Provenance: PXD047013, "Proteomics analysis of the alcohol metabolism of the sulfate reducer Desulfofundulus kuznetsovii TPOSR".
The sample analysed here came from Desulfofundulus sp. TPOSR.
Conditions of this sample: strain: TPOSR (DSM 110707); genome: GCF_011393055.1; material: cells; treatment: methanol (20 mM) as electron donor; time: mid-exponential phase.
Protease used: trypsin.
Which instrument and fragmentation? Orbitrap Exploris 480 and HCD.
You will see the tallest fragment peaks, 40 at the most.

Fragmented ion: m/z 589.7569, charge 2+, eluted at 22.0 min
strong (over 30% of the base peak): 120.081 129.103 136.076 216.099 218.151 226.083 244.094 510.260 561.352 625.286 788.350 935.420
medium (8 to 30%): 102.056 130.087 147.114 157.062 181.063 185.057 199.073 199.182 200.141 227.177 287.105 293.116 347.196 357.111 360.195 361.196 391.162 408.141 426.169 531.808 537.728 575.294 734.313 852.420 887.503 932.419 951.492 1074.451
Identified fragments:
y1: 147.114
y2: 218.151
y3: 347.196
y4: 510.260
y5: 625.286
y6: 788.350
y7: 935.420
b2: 244.094
b3: 391.162
y1-H2O: 129.103
y1-NH3: 130.087
y2-H2O: 200.141
b2-H2O: 226.083
a2: 216.099
internal-YE: 293.116
internal-DYE: 408.141
internal-FYD: 426.169
imm. E: 102.056
imm. F: 120.081
imm. Y: 136.076
Top candidate: NEFYDYEAK
Probability correct: 0.99
Formula: C54H71N11O19
Precursor mass error: +5.5 ppm
Explained intensity: 71%
Bonds covered: 7 of 8
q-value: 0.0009
Order taken from the database: N1-E2